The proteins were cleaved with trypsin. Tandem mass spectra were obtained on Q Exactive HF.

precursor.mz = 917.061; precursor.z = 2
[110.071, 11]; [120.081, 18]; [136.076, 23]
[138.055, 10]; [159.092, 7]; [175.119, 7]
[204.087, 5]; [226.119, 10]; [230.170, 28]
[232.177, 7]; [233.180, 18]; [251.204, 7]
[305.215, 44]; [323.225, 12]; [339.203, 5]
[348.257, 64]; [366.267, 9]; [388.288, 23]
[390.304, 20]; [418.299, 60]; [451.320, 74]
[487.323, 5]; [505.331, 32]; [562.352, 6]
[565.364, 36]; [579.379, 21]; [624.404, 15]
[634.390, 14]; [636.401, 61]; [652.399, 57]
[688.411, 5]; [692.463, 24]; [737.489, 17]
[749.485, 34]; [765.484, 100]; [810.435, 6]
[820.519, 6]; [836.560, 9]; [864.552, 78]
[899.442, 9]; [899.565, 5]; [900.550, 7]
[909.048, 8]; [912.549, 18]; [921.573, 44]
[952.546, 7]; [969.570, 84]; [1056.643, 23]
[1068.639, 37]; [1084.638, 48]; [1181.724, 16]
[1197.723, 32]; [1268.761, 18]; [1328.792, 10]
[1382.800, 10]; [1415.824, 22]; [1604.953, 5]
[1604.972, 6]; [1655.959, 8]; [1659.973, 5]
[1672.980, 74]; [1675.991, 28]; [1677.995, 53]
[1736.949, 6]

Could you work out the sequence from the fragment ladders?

Precursor m/z 917.061, charge 2+, neutral mass 1832.107 Da.

Reading the y ions from the C-terminus, with water plus a proton (19.018) as the start:
y1 451.320: +432.302 = K(+304.21)
y2 565.364: +114.044 = N
y3 636.401: +71.037 = A
y4 749.485: +113.084 = L/I
y5 912.549: +163.064 = Y
y6 969.570: +57.021 = G
y7 1068.639: +99.069 = V
y8 1181.724: +113.085 = L/I
y9 1328.792: +147.068 = F
y10 1415.824: +87.032 = S
MH+ - last y ion: 417.29 = L/I with the terminal +304.21

Reading from the N-terminal end, the b series starts at a proton (1.007):
b1 418.299: +417.292 = L/I with the terminal +304.21
b2 505.331: +87.032 = S
b3 652.399: +147.068 = F
b4 765.484: +113.085 = L/I
b5 864.552: +99.068 = V
b6 921.573: +57.021 = G
b7 1084.638: +163.065 = Y
b8 1197.723: +113.085 = L/I
b9 1268.761: +71.038 = A
b10 1382.800: +114.039 = N
(MH+ - H2O) less the final b ion: 432.30 = K(+304.21)

The peptide that matches is (tmtpro)-LSFLVGYIANK(tmtpro), with a calculated mass of 1832.106 Da. These steps cannot tell L from I.

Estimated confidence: 99%
What each peak is: imm. F = 120.081 | imm. Y = 136.076 | whole tag = 305.215 | a(1)+ = 390.304 | b(1)+ = 418.299 | y(1)+ = 451.320 | b(2)-H2O+ = 487.323 | b(2)+ = 505.331 | y(2)+ = 565.364 | a(3)+ = 624.404 | b(3)-H2O+ = 634.390 | y(3)+ = 636.401 | b(3)+ = 652.399 | a(4)+ = 737.489 | y(4)+ = 749.485 | b(4)+ = 765.484 | a(5)+ = 836.560 | b(5)+ = 864.552 | y(5)+ = 912.549 | b(6)+ = 921.573 | y(6)-NH3+ = 952.546 | y(6)+ = 969.570 | a(7)+ = 1056.643 | y(7)+ = 1068.639 | b(7)+ = 1084.638 | y(8)+ = 1181.724 | b(8)+ = 1197.723 | b(9)+ = 1268.761 | y(9)+ = 1328.792 | b(10)+ = 1382.800 | y(10)+ = 1415.824